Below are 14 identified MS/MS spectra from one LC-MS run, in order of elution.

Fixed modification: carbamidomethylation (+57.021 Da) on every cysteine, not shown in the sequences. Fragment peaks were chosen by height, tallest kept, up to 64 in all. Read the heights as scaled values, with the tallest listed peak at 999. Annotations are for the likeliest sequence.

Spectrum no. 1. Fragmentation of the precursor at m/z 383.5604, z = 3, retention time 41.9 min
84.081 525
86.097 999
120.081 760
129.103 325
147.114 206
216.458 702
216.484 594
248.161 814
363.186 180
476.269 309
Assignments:
147.114  y1 +K
248.161  y2 +T
363.186  y3 +D
476.269  y4 +L
129.103  y1-H2O
120.081  b2-H2O++
84.081  Imm-K-NH3
86.097  Imm-L/I
Suggested sequence: QKVGFLLDTK (0.90)
Monoisotopic mass: 1147.6601 Da | Backbone bonds with an ion: 4 of 9 | Protein: Pyruvate kinase (pyk, A0AAX1K3G1) | Neutral mass: 1147.659 Da | Stretches of unproven order: Q1-L6

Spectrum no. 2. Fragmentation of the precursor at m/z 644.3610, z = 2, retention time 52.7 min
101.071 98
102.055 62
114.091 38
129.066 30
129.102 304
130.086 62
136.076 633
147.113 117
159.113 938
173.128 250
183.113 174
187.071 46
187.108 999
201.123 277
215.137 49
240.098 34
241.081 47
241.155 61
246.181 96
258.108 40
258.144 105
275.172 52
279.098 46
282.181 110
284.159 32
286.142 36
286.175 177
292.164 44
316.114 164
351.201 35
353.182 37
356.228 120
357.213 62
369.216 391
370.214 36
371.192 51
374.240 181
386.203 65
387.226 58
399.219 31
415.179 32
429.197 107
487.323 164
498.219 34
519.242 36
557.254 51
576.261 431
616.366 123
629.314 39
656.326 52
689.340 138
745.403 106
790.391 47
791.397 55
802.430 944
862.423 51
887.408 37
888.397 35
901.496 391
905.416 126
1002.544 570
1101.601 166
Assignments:
147.113  y1 +K
246.181  y2 +V
374.240  y3 +Q
487.323  y4 +I
616.366  y5 +E
745.403  y6 +E
802.430  y7 +G
901.496  y8 +V
1002.544  y9 +T
187.108  b2 +SV
286.175  b3 +V
387.226  b4 +T
129.102  y1-H2O
130.086  y1-NH3
356.228  y3-H2O
357.213  y3-NH3
369.216  b4-H2O
159.113  a2
173.128  int VT-CO
183.113  int VT-H2O
187.071  int GE
201.123  int VT
258.144  int TVG
286.142  int VGE
316.114  int GEE
353.182  int EIQ-H2O
371.192  int EIQ
415.179  int VGEE
429.197  int GEEI
101.071  Imm-Q
102.055  Imm-E
Suggested sequence: SVVTVGEEIQVK (0.99)
Monoisotopic mass: 1286.7082 Da | Backbone bonds with an ion: 10 of 11 | Protein: 30S ribosomal protein S1 (rpsA, A0AAX1K3H4) | Neutral mass: 1286.707 Da | Stretches of unproven order: S1-V2
Probable co-eluting peptide: YKEIQEAYDTLGDEQK, 3+, precursor 643.97. Ions: y2 275.172, b2 292.164, y4 519.242, y5 576.261, y7 790.391, b6 791.397, y8 905.416

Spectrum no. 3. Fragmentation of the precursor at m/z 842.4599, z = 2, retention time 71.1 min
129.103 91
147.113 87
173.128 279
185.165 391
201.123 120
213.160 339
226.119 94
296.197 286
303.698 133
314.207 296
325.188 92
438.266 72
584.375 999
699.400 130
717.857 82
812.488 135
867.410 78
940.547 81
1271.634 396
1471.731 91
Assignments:
147.113  y1 +K
584.375  y5
699.400  y6 +D
812.488  y7 +I
940.547  y8 +Q
1271.634  y11 +SDE
213.160  b2 +LV
314.207  b3 +T
129.103  y1-H2O
296.197  b3-H2O
185.165  a2
173.128  int VT-CO
201.123  int VT
226.119  int PQ
325.188  int PQV
Suggested sequence: LVTVSDEQIDPQVLK (0.99)
Monoisotopic mass: 1682.9091 Da | Backbone bonds with an ion: 8 of 14 | Protein: Oxidoreductase (SMU_728, Q8DUZ7) | Neutral mass: 1682.905 Da | Stretches of unproven order: L1-V2, S5-E7, P11-L14

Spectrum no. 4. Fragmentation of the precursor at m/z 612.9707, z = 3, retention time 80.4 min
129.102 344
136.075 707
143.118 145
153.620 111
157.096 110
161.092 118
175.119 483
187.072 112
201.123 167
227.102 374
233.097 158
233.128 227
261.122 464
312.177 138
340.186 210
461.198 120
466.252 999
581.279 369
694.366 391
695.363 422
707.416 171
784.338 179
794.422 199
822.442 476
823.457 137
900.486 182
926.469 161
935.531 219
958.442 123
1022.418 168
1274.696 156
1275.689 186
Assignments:
175.119  y1 +R
784.338  y6
461.198  y7++ +H
1022.418  y8 +T
958.442  y8-CH4SO
Suggested sequence: SGLTMLIVTHEM[+15.9949]DFAR (0.90)
Monoisotopic mass: 1835.8910 Da | Backbone bonds with an ion: 4 of 15 | Protein: Amino acid ABC transporter ATP-binding protein (IGS65_006615, A0AAX1K0U5) | Neutral mass: 1835.890 Da | Stretches of unproven order: S1-V8, E11-A15

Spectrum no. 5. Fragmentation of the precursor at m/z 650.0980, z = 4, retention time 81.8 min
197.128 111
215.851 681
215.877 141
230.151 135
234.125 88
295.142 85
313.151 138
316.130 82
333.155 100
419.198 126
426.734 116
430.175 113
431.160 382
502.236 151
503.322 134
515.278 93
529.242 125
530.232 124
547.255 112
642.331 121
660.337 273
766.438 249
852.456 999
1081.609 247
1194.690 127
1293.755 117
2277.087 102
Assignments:
503.322  y5
852.456  y8 +PHD
426.734  y8++
1081.609  y10 +TK
1194.690  y11 +L
1293.755  y12 +V
333.155  b3 +QGF
547.255  b5 +DV
660.337  b6 +L
316.130  b3-NH3
430.175  b4-H2O
431.160  b4-NH3
529.242  b5-H2O
530.232  b5-NH3
642.331  b6-H2O
230.151  int TK
295.142  int PSQ-H2O
313.151  int PSQ
Suggested sequence: QGFDVLPSQANFVLTKPHDLATAK (0.90)
Monoisotopic mass: 2596.3649 Da | Backbone bonds with an ion: 8 of 23 | Protein: Histidinol-phosphate aminotransferase (hisC, Q8DTQ4) | Neutral mass: 2596.363 Da | Stretches of unproven order: Q1-F3, D4-V5, P7-F12, T15-K16, P17-D19, L20-K24

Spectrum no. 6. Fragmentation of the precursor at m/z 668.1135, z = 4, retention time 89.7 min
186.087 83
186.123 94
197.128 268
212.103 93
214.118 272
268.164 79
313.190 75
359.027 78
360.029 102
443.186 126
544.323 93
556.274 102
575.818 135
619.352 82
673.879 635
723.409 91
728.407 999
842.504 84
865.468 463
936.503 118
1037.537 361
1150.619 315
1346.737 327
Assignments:
728.407  y6
865.468  y7 +H
936.503  y8 +A
1037.537  y9 +T
1150.619  y10 +L
575.818  y10++
1346.737  y12 +PV
673.879  y12++
723.409  y13++ +V
186.087  b2 +NA
443.186  b4 +QE
556.274  b5 +I
186.123  int NV-CO
197.128  int VP
214.118  int NV
619.352  int PVLTAH
Suggested sequence: NAQEILENVNVVPVLTAHPTQVQR (0.90)
Monoisotopic mass: 2668.4297 Da | Backbone bonds with an ion: 10 of 23 | Protein: Phosphoenolpyruvate carboxylase (ppc, Q8DV10) | Neutral mass: 2668.425 Da | Stretches of unproven order: N1-A2, Q3-E4, L6-V11, P13-V14, P19-R24

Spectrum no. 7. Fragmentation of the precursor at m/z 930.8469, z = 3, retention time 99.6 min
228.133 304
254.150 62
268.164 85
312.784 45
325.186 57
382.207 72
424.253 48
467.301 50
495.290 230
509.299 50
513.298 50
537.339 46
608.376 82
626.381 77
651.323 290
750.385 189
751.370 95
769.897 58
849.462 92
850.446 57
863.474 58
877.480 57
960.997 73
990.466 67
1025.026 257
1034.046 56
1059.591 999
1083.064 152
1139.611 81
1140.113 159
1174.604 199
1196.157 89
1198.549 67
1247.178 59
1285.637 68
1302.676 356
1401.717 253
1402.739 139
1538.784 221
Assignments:
651.323  y6
750.385  y7 +V
849.462  y8 +V
1059.591  y10 +PI
1174.604  y11 +D
1302.676  y12 +Q
1401.717  y13 +V
1538.784  y14 +H
769.897  y14++
1083.064  y20++
1139.611  y21++ +L
1196.157  y22++ +L
228.133  b3 +GAV
513.298  b6 +ATL
626.381  b7 +L
1285.637  y12-NH3
960.997  y18-NH3++
1025.026  y19-NH3++
382.207  b5-H2O
495.290  b6-H2O
608.376  b7-H2O
1140.113  y21++ 13C
Suggested sequence: GAVATLLVQQGTLHVQDPIVVGNTFGR (0.90)
Monoisotopic mass: 2789.5188 Da | Backbone bonds with an ion: 12 of 26 | Protein: Translation initiation factor IF-2 (infB, Q8DVP9) | Neutral mass: 2789.519 Da | Stretches of unproven order: G1-V3, A4-T5, V8-L13, P18-I19, G22-R27

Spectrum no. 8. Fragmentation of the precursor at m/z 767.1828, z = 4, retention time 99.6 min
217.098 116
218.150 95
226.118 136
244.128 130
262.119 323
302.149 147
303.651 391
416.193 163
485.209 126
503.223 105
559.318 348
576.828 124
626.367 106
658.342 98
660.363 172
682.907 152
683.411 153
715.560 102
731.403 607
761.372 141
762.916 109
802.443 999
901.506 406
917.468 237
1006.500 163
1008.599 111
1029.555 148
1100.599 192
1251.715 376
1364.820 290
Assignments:
559.318  y5
660.363  y6 +T
731.403  y7 +A
802.443  y8 +A
901.506  y9 +V
1029.555  y10 +Q
1100.599  y11 +A
244.128  b2 +DK
683.411  b6
576.828  b11++
1251.715  b12 +V
626.367  b12++
1364.820  b13 +L
682.907  b13++
226.118  b2-H2O
762.916  p-NH3++++
302.149  int PFG
416.193  int PFGN
503.223  int PFGNS
Suggested sequence: DKPITKGDIIAVLPFGNSVAQVAATGQNIK (0.90)
Monoisotopic mass: 3064.6921 Da | Backbone bonds with an ion: 12 of 29 | Protein: 5'-nucleotidase C-terminal domain-containing protein (IGS65_002255, A0AAX1K3E7) | Neutral mass: 3064.702 Da | Stretches of unproven order: D1-K2, P3-K6, G7-A11, P14-V19, G26-K30

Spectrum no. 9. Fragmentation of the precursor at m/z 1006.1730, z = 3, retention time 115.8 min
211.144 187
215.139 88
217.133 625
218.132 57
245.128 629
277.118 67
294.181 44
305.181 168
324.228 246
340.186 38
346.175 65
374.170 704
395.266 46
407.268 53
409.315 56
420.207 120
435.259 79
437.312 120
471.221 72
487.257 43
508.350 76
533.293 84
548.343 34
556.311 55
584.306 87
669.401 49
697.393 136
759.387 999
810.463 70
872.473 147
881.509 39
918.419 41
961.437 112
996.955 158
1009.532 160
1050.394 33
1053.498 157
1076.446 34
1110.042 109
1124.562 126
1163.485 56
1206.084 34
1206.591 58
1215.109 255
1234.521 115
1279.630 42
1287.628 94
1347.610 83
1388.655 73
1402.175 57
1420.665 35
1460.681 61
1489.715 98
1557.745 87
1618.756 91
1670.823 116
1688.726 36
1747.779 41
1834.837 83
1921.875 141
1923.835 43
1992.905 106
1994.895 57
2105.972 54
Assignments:
305.181  y3 +SAK
420.207  y4 +D
533.293  y5 +I
759.387  y7 +PE
872.473  y8 +I
1009.532  y9 +H
1124.562  y10 +D
1287.628  y11 +Y
1388.655  y12 +T
1489.715  y13 +T
1618.756  y14 +E
1834.837  y16 +SE
1921.875  y17 +S
961.437  y17++
1992.905  y18 +A
996.955  y18++
2105.972  y19 +L
1053.498  y19++
1110.042  y20++ +L
1215.109  y22++ +PI
1279.630  y23++ +E
215.139  b2 +TI
1206.591  y22-NH3++
294.181  b3-H2O
211.144  int IP
217.133  int PF-CO
245.128  int PF
277.118  int FE
324.228  int PIL
340.186  int EPI
374.170  int PFE
437.312  int PILL
471.221  int PFEP
487.257  int IPFE
508.350  int PILLA
584.306  int PFEPI
697.393  int PFEPIL
Suggested sequence: TIPFEPILLASSEETTYDHIPEIDSAK (0.99)
Monoisotopic mass: 3015.4965 Da | Backbone bonds with an ion: 19 of 26 | Protein: Phosphoserine aminotransferase (serC, Q8DSV3) | Neutral mass: 3015.497 Da | Stretches of unproven order: T1-I2, P3-F4, P6-I7, S12-E13, P21-E22, S25-K27

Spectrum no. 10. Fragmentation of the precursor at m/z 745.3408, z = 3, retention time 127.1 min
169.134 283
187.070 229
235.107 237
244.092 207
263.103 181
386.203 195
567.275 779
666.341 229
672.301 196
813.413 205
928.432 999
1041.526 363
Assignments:
567.275  y4
666.341  y5 +V
813.413  y6 +F
928.432  y7 +D
1041.526  y8 +I
672.301  b6
386.203  y3-H2O
187.070  int GE
235.107  int DF-CO
244.092  int GGE
263.103  int DF
Suggested sequence: QMSPVEFGGEMIDFVYEQK (0.90)
Monoisotopic mass: 2233.0071 Da | Backbone bonds with an ion: 6 of 18 | Protein: Cysteine desulfurase (IGS65_006575, A0AAX1K0X7) | Neutral mass: 2233.001 Da | Stretches of unproven order: Q1-E6, F7-M11, Y16-K19

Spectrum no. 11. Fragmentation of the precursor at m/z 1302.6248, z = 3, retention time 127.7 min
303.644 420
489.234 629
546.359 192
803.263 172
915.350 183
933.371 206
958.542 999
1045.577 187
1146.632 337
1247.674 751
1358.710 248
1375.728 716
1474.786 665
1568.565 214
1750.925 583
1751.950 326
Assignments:
546.359  y5
958.542  y9
1045.577  y10 +S
1146.632  y11 +T
1247.674  y12 +T
1375.728  y13 +Q
1474.786  y14 +V
1750.925  y16 +YI
933.371  b8
1568.565  b14
1358.710  y13-NH3
803.263  b7-NH3
915.350  b8-H2O
Suggested sequence: TMGDDWNLFDGDSNPLYDVYIVQTTSPSEVKTVAK (0.90)
Monoisotopic mass: 3904.8353 Da | Backbone bonds with an ion: 10 of 34 | Protein: Cell division protein FtsX (ftsX, A0AAX1K357) | Neutral mass: 3904.853 Da | Stretches of unproven order: T1-L8, F9-N14, P15-V19, Y20-I21, P27-V30, K31-K35

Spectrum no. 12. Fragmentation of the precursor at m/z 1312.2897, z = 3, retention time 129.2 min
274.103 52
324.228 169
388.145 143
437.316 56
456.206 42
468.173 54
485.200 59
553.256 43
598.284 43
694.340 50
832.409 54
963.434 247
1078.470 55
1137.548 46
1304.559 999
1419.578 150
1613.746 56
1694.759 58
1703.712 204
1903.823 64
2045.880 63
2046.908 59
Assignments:
832.409  y6
963.434  y7 +M
1078.470  y8 +D
1304.559  y10 +PE
1419.578  y11 +D
1703.712  y14 +GQV
1903.823  y16 +SI
274.103  b3 +SDA
388.145  b4 +N
485.200  b5 +P
598.284  b6 +I
468.173  b5-NH3
694.340  b7-NH3
324.228  int PIL
Suggested sequence: SDANPILLIDENEVTAGHAASIGQVDPEDMYYLMSR (0.90)
Monoisotopic mass: 3933.8401 Da | Backbone bonds with an ion: 11 of 35 | Protein: Fe-S cluster assembly protein SufD (sufD, A0AAX1K0Z8) | Neutral mass: 3933.847 Da | Stretches of unproven order: S1-A3, L7-A20, S21-I22, G23-V25, P27-E28, Y31-R36

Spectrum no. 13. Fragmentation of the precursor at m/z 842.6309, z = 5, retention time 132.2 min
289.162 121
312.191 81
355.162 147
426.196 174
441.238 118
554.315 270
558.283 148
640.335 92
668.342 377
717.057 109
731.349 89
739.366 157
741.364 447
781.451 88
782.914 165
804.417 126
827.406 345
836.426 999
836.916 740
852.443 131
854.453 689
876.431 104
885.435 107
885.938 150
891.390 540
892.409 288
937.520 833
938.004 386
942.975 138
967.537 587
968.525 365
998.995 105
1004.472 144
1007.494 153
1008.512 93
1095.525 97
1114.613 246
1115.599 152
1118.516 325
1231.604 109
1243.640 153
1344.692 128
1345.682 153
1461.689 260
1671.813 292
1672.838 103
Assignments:
891.390  y9
1004.472  y10 +I
1118.516  y11 +N
1231.604  y12 +L
1461.689  y14 +TE
731.349  y14++
1671.813  y16 +PI
836.426  y16++
942.975  y19++ +GGV
1007.494  y20++ +E
741.364  b7
854.453  b8 +I
967.537  b9 +L
1114.613  b10 +F
1243.640  b11 +E
1344.692  b12 +T
885.435  b16++
804.417  y16-CH4SO++
827.406  y16-H2O++
998.995  y20-NH3++
876.431  b16-H2O++
312.191  int PIT
355.162  int PQE
426.196  int PQEA
554.315  int PITEL
885.938  b16++ 13C
Suggested sequence: FGNTHALILFETPQEALEAIEGGVPITELNIGSM[+15.9949]AHSTGK (0.90)
Monoisotopic mass: 4208.1100 Da | Backbone bonds with an ion: 15 of 39 | Protein: PTS system mannose-specific EIIAB component (IGS65_009095, A0AAX1K2V9) | Neutral mass: 4208.118 Da | Stretches of unproven order: F1-L7, P13-A16, L17-I20, G22-V24, P25-I26, T27-E28, G32-K40

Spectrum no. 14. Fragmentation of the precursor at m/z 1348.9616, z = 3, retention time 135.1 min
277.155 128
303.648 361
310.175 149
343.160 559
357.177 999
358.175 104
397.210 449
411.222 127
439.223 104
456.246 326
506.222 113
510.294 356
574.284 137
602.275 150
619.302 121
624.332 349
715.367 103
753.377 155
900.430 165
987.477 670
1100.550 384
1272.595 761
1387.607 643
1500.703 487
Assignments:
310.175  y2 +YK
397.210  y3 +S
510.294  y4 +L
624.332  y5 +N
753.377  y6 +E
900.430  y7 +F
987.477  y8 +S
1100.550  y9 +I
1272.595  y11 +GD
1500.703  y13 +LD
357.177  b3 +LNE
456.246  b4 +V
619.302  b5 +Y
439.223  b4-NH3
602.275  b5-NH3
715.367  b6-NH3
277.155  int YL
343.160  int NEV
506.222  int NEVY
Suggested sequence: LNEVYLVESEFEKDGDLSENSFLDGDISFENLSYK (0.90)
Monoisotopic mass: 4043.8688 Da | Backbone bonds with an ion: 13 of 34 | Protein: Peptide cleavage/export ABC transporter (IGS65_006450, A0AAX1K0V4) | Neutral mass: 4043.863 Da | Stretches of unproven order: L1-E3, L6-F22, L23-D24, G25-D26, Y34-K35

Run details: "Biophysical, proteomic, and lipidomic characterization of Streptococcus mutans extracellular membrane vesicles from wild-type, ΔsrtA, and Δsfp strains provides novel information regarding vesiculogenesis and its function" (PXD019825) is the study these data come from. Sample organism: Streptococcus mutans serotype C. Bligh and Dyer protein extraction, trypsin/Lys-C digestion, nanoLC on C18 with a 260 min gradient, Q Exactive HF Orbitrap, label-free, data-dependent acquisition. Sample details: material: cytoplasmic membrane; medium: Terleckyj defined medium; genotype: sfp deletion. Protease: trypsin. Recorded on Q Exactive HF.